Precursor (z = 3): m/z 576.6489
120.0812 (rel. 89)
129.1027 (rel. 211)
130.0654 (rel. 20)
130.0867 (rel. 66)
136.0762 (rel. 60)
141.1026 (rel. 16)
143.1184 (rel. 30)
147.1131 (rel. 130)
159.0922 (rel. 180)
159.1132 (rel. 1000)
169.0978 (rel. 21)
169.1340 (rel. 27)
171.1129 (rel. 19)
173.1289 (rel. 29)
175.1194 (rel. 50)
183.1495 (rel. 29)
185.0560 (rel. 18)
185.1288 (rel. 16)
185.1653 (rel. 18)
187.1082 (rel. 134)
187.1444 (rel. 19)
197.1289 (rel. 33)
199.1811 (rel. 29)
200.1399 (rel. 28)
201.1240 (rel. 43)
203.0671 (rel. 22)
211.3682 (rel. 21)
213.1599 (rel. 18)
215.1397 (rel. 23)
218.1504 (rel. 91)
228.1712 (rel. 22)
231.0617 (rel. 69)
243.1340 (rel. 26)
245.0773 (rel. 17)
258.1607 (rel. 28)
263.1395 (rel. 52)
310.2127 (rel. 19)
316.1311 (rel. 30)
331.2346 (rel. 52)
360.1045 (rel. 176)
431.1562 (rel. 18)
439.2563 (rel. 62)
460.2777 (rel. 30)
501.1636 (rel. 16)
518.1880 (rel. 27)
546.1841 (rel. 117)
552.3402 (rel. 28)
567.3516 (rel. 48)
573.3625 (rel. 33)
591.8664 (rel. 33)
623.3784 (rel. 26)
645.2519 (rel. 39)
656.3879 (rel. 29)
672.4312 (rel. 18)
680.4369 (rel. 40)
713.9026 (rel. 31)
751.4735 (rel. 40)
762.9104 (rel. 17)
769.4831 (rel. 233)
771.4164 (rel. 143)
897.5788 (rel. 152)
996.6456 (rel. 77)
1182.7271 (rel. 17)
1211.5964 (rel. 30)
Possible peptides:
1) SVDDEWVKPVLELAK: confident, 99%
PTMs: none
Monoisotopic mass: 1726.9142 Da
Mass error: +6.2 ppm
Matched intensity: 83%
Measured neutral mass: 1726.925 Da
Ions assigned: 129.1027: y1-H2O+; 130.0867: y1-NH3+; 147.1131: y1+; 159.0922: Imm-W; 159.1132: a2+; 169.0978: b2-H2O+; 169.1340: internal-PV-CO; 185.1288: internal-LA; 185.1653: internal-VL-CO; 187.1082: b2+; 197.1289: internal-PV; 200.1399: y2-H2O+; 201.1240: y2-NH3+; 203.0671: internal-DD-CO; 213.1599: internal-VL; 215.1397: internal-LE-CO; 218.1504: y2+; 228.1712: internal-VK; 231.0617: internal-DD; 243.1340: internal-LE; 245.0773: internal-DE; 310.2127: internal-PVL; 316.1311: internal-EW; 331.2346: y3+; 360.1045: internal-DDE; 431.1562: internal-DEW; 439.2563: internal-PVLE; 460.2777: y4+; 546.1841: internal-DDEW; 552.3402: internal-PVLEL; 573.3625: y5+; 591.8664: y10++; 623.3784: internal-PVLELA; 656.3879: y11++; 672.4312: y6+; 713.9026: y12++; 751.4735: y7-H2O+; 769.4831: y7+; 771.4164: y13++; 897.5788: y8+; 996.6456: y9+; 1182.7271: y10+

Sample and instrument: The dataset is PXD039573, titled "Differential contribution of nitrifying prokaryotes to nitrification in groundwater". Groundwater filtered on 0.2 µm filters; phenol-chloroform protein extraction, SDS-PAGE, in-gel trypsin digestion; nanoLC-MS/MS on Q Exactive HF with TriVersa NanoMate chip coupling; search against metagenome-assembled genome proteins. Conditions of this sample: material: groundwater filter biomass (0.2 µm); setting: karstic carbonate rock aquifer groundwater; extract: phenol-chloroform protein extract, in-gel tryptic digest. The proteins had been digested by trypsin. The instrument was Q Exactive HF, and the fragmentation method was HCD.